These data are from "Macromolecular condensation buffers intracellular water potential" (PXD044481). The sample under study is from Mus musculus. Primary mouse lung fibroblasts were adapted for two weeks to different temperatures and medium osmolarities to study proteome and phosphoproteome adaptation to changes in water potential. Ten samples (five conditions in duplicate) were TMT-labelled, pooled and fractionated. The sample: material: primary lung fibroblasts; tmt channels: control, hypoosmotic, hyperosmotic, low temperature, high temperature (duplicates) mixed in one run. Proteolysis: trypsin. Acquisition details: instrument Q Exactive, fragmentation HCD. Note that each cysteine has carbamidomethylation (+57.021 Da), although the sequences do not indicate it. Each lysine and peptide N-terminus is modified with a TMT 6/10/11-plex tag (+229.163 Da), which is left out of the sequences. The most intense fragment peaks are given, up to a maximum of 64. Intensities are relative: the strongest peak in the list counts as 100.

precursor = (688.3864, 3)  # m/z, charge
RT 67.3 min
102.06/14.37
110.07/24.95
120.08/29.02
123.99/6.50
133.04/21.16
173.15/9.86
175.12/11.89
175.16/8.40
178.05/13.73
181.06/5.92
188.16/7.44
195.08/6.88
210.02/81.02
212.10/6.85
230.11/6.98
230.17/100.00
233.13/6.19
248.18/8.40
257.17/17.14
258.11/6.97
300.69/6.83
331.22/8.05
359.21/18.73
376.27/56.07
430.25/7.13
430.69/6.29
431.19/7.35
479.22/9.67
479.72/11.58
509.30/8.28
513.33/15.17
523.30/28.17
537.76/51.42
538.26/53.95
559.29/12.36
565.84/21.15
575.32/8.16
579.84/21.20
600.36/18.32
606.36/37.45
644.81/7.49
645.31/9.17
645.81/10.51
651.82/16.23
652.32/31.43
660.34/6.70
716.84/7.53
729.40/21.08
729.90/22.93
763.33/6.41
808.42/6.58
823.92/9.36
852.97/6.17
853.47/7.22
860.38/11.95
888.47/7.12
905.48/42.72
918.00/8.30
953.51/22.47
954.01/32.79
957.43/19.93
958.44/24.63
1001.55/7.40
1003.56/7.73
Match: EAEEKLPSDTEK
Estimated confidence: 99%
Modified residues: only the fixed ones | Precursor mass error: -1.4 ppm | Matched intensity: 36% | Protein match: Reticulon-4 (Rtn4, Q99P72) | Position in protein: 946-957 | Organism: Mus musculus | Stretches of unproven order: E4-K5, S8-D9, T10-E11
Fragment ions:
whole tag	230.17
y1	376.27
y6	905.48
y3	606.36
b5(2+)	523.30
b9(2+) M+1	729.90
b6(2+)	579.84
b9(2+)	729.40
b1	359.21
E immonium	102.06
b3	559.29
a1	331.22
y11(2+) M+1	853.47
b2	430.25
y5	808.42
y11(2+)	852.97